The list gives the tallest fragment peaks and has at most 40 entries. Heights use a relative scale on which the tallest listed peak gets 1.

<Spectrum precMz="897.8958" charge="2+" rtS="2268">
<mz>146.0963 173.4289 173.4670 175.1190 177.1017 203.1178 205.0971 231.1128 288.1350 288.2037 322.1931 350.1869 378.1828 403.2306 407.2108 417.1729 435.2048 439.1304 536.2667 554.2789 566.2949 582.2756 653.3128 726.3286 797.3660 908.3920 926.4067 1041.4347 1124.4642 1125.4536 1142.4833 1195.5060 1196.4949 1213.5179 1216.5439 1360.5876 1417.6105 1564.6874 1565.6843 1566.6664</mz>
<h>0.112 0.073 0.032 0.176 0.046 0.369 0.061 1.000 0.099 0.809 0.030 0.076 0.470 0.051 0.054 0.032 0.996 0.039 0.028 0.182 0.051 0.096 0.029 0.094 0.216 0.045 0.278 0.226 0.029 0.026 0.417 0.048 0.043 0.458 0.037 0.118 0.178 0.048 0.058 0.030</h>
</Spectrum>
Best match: [+26.0157]-FGFGFATDEAC[+57.0215]YDIR
Certainty: highly likely
Mass error: +2.9 ppm | Backbone bonds with an ion: 13 of 14 | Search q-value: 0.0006 | Protein: N-acetyl sugar amidotransferase (HMPREF0397_1941, D5RFF6) | Species: Fusobacterium nucleatum | Neutral mass: 1793.777 Da | Residues the ladder does not order: F1-G2
Fragment assignments: a1 = 146.0963 | y1 = 175.1190 | int. GF-CO = 177.1017 | a2 = 203.1178 | int. GF = 205.0971 | b2 = 231.1128 | y2 = 288.2037 | a3 = 350.1869 | b3 = 378.1828 | y3 = 403.2306 | a4 = 407.2108 | b4 = 435.2048 | int. C[+57.0215]YD = 439.1304 | a5 = 554.2789 | y4 = 566.2949 | b5 = 582.2756 | b6 = 653.3128 | y5 = 726.3286 | y6 = 797.3660 | y7-H2O = 908.3920 | y7 = 926.4067 | y8 = 1041.4347 | y9-H2O = 1124.4642 | y9-NH3 = 1125.4536 | y9 = 1142.4833 | y10-H2O = 1195.5060 | y10-NH3 = 1196.4949 | y10 = 1213.5179 | y11 = 1360.5876 | y12 = 1417.6105 | y13 = 1564.6874 | y13 M+1 = 1565.6843

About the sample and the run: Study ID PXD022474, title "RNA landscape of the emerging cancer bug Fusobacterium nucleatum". Material from Fusobacterium nucleatum subsp. nucleatum ATCC 23726 was analysed. Peptides were produced with trypsin as the protease. The mass spectrometer used was Orbitrap Fusion, with HCD as the fragmentation method.